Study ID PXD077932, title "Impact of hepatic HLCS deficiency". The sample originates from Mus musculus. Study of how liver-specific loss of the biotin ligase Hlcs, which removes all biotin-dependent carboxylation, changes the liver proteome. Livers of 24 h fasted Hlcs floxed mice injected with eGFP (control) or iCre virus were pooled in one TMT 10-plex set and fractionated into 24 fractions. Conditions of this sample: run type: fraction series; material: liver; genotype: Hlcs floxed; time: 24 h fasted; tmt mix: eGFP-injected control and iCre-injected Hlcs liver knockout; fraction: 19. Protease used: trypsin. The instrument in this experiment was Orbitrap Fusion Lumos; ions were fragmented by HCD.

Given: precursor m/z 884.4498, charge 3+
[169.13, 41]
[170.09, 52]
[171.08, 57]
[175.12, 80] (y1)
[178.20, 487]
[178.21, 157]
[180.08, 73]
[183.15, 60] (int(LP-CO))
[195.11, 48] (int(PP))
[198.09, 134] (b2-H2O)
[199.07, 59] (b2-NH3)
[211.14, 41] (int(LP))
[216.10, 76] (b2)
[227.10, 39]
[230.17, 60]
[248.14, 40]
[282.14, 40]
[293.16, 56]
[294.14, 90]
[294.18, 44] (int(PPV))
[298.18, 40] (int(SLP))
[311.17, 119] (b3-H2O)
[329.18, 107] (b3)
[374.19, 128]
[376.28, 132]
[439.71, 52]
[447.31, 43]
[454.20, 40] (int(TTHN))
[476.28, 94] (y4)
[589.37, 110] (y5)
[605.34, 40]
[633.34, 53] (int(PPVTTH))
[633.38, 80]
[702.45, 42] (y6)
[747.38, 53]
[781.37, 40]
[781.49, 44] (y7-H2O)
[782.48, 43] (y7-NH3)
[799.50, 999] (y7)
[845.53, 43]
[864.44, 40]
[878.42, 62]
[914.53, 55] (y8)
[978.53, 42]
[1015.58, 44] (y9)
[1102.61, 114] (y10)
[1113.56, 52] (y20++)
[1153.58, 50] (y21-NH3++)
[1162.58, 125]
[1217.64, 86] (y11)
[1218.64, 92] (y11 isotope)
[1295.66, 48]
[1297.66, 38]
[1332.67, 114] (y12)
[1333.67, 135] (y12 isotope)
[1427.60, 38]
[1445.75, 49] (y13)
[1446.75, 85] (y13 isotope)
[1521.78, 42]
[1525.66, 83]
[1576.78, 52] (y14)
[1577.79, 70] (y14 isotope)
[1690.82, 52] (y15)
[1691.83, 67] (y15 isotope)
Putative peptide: QSLPPVTTHNMIDDSTDPILSTIR
Estimated confidence: 0.99
Lower-ranked matches: none
Elemental formula: C113H187N31O40S
Error: +0.1 ppm
Intensity explained: 59%
Bonds covered: 16 of 23
Protein's organism: Mus musculus
Measured neutral mass: 2650.328 Da
Order not fixed by the main ion series: Q1-S2, P5-H9, S21-I23